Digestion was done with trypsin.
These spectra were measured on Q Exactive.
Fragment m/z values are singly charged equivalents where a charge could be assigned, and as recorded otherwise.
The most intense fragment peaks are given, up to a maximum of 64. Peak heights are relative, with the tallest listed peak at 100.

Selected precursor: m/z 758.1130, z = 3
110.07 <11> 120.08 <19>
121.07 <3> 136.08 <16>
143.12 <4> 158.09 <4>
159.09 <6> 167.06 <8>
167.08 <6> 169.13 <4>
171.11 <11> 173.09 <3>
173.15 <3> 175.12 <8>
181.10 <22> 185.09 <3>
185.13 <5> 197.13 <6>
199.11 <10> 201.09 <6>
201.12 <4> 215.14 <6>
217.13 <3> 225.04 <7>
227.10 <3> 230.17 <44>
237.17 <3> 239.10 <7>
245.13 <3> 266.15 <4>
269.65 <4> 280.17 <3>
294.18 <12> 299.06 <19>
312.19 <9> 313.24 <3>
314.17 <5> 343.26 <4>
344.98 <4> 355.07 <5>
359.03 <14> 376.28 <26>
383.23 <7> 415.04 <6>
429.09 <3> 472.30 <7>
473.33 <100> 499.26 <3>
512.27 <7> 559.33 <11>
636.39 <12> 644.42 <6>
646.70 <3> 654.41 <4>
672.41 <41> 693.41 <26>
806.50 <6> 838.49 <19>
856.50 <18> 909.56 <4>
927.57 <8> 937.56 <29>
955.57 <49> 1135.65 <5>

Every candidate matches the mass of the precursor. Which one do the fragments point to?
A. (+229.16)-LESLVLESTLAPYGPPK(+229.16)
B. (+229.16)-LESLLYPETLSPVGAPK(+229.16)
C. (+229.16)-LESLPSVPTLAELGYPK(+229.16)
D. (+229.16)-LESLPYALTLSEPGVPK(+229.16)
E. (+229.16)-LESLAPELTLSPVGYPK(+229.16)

Result: C, (+229.16)-LESLPSVPTLAELGYPK(+229.16). Matched fragment ions of the b and y series: 7 for A, 7 for B, 12 for C, 7 for D and 9 for E.

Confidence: high
Assignments:
mz,ion
473.33,y2
955.57,b7
230.17,whole tag
672.41,b4
937.56,b7-H2O
376.28,y1
693.41,y4
181.10,int PT-H2O
838.49,b6-H2O
856.50,b6
136.08,imm Y
294.18,int PTL-H2O
636.39,y3
559.33,b3
171.11,int LG
199.11,int PT
312.19,int PTL
927.57,a7
383.23,int PTLA
512.27,int PTLAE
472.30,b2
167.08,int PS-H2O
806.50,y5
215.14,int TL
201.09,int AE
197.13,int VP
644.42,a4
185.13,int LA
1135.65,b9-H2O
314.17,int LAE
343.26,b1
654.41,b4-H2O
169.13,int VP-CO
201.12,int SL
143.12,int LG-CO
185.09,int PS
173.09,int AE-CO
237.17,y2++